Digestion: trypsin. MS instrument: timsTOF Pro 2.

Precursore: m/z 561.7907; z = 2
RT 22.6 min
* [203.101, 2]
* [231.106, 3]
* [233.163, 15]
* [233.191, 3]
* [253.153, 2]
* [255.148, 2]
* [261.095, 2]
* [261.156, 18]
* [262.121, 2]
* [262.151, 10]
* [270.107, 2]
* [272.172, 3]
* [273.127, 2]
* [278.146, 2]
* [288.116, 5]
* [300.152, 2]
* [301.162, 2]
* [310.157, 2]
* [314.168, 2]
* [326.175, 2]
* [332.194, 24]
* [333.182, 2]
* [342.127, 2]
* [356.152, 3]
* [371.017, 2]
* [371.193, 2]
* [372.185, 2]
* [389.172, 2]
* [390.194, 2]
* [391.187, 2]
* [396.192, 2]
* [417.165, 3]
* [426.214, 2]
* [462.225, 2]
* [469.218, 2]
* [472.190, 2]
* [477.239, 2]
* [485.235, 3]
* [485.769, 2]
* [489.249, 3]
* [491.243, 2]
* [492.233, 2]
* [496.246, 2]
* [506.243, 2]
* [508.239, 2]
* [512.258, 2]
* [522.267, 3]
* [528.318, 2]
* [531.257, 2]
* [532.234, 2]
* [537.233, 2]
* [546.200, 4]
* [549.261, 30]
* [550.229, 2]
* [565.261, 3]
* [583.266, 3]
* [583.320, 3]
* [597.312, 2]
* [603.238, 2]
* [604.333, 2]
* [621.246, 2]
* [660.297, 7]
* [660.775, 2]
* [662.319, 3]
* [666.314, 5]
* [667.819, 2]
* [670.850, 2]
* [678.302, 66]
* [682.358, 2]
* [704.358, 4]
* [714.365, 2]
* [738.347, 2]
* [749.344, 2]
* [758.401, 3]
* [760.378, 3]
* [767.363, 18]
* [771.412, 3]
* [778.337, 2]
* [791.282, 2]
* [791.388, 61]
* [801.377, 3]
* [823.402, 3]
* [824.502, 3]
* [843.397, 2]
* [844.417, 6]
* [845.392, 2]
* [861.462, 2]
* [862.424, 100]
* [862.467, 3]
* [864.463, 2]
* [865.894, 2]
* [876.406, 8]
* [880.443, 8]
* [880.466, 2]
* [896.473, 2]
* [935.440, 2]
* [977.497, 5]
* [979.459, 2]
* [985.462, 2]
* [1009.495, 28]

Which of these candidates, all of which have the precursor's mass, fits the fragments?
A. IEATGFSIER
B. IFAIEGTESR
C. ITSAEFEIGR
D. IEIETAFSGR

B, which is IFAIEGTESR. Matched b and y ions: 4 for A, 11 for B, 1 for C and 3 for D.

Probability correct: 99%
Assignments: 233.16 (a2) | 261.16 (b2) | 262.15 (y2) | 270.11 (EGT-H2O internal) | 288.12 (EGT internal) | 300.15 (IEG internal) | 314.17 (AIE internal) | 332.19 (b3) | 371.19 (AIEG internal) | 391.19 (y3) | 396.19 (y7^2+) | 492.23 (y4) | 496.25 (y9-H2O^2+) | 531.26 (y5-H2O) | 532.23 (y5-NH3) | 549.26 (y5) | 660.30 (y6-H2O) | 678.30 (y6) | 791.39 (y7) | 844.42 (y8-H2O) | 845.39 (y8-NH3) | 862.42 (y8) | 1009.50 (y9)